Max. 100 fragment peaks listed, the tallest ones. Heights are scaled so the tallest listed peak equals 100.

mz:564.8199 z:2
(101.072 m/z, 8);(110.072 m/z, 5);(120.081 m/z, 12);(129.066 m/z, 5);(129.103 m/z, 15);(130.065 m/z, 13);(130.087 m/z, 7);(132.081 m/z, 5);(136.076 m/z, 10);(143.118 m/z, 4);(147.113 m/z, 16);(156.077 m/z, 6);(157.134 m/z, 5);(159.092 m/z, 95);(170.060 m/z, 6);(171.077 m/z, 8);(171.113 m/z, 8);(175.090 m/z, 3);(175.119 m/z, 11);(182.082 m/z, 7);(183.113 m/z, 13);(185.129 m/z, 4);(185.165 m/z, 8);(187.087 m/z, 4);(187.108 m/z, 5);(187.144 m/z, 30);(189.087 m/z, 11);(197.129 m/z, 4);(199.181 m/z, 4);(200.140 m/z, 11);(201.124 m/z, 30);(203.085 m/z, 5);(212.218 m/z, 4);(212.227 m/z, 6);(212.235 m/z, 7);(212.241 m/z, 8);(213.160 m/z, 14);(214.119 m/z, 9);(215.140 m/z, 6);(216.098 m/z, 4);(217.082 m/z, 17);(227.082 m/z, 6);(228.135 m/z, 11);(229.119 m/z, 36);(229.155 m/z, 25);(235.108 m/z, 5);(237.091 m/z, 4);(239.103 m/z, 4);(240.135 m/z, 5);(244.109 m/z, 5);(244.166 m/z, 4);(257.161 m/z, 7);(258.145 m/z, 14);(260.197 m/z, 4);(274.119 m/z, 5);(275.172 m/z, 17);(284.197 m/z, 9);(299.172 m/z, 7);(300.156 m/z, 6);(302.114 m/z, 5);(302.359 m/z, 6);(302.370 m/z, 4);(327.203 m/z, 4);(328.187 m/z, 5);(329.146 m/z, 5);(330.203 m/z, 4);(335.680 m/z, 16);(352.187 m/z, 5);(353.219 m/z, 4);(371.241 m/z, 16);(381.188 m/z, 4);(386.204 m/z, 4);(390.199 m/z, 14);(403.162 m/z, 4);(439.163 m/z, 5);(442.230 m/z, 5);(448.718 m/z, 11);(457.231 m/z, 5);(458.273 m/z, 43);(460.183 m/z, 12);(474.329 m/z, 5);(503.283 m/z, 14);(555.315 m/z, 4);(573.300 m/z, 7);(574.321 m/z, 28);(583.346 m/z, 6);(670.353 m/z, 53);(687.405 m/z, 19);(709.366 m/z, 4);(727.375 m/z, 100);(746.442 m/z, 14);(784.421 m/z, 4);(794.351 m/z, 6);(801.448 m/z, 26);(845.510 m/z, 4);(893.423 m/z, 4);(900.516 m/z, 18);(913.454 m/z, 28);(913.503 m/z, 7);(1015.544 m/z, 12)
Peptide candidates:
1. LDVNLALDQK | confident, 99%
Molecular formula: C49H85N13O17
Share of listed intensity explained: 27%
Bonds covered: 9 of 9
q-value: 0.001
Observed mass: 1127.625 Da
Order not fixed by the main ion series: none
Interpreted peaks: Imm-Q (101.072); y1-H2O (129.103); y1-NH3 (130.087); y1 (147.113); a2 (201.124); b2 (229.119); y2-H2O (257.161); y2-NH3 (258.145); y2 (275.172); int(NLA) (299.172); int(ALD) (300.156); int(VNL) (327.203); b3 (328.187); int(DVN) (329.146); y3 (390.199); b4 (442.230); y4 (503.283); b5 (555.315); y5 (574.321); y6 (687.405); y7-NH3 (784.421); y7 (801.448); y8 (900.516); y9 (1015.544)

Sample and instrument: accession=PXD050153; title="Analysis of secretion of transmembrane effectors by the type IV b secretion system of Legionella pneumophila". The material is from Legionella pneumophila. The proteins were cleaved with trypsin. The spectra come from Q Exactive, and fragmentation was by HCD.